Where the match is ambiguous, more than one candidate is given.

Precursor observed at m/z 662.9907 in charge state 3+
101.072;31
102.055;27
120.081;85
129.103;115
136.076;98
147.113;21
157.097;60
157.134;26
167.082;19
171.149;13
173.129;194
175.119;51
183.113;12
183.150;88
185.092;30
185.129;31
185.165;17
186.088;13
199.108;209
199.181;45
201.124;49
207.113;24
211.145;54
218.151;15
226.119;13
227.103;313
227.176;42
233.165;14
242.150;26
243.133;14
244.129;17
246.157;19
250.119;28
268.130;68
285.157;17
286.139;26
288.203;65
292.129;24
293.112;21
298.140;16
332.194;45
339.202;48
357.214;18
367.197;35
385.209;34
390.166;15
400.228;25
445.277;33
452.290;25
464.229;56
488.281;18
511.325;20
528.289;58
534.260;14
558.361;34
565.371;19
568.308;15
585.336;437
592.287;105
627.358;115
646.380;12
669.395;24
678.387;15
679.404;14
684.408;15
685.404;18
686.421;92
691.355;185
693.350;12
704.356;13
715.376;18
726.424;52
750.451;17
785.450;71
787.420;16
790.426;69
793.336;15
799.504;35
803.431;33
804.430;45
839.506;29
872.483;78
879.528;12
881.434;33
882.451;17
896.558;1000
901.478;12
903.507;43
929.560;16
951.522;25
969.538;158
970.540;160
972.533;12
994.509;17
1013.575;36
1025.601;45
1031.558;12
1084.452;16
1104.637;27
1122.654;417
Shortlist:
1. GVSFGDTEYQLVVQAM[+15.9949]AR: 99%
Precursor error: -0.7 ppm
Explained intensity: 21%
Cleavages seen: 11 of 17
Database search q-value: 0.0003
Stretches of unproven order: G1-V2, F4-E8, A15-M16
Peak labels: immonium Q at 101.072 | immonium E at 102.055 | immonium F at 120.081 | a2 at 129.103 | immonium Y at 136.076 | b2 at 157.097 | y1 at 175.119 | b3-H2O at 226.119 | b3 at 244.129 | y2 at 246.157 | y4-CH4SO at 400.228 | y4 at 464.229 | y5-CH4SO at 528.289 | y5 at 592.287 | y6-CH4SO at 627.358 | y6 at 691.355 | y12-NH3 2+ at 704.356 | y7-CH4SO at 726.424 | y7 at 790.426 | b8 at 793.336 | y8-CH4SO at 839.506 | y8 at 903.507 | y9 at 1031.558 | b10 at 1084.452

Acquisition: This one is from Trypanosoma brucei. Sample details: material: cells; time: bloodstream form. Digestion: trypsin. Acquisition instrument: Q Exactive. The software merged each recognised isotope cluster into one peak at charge 1.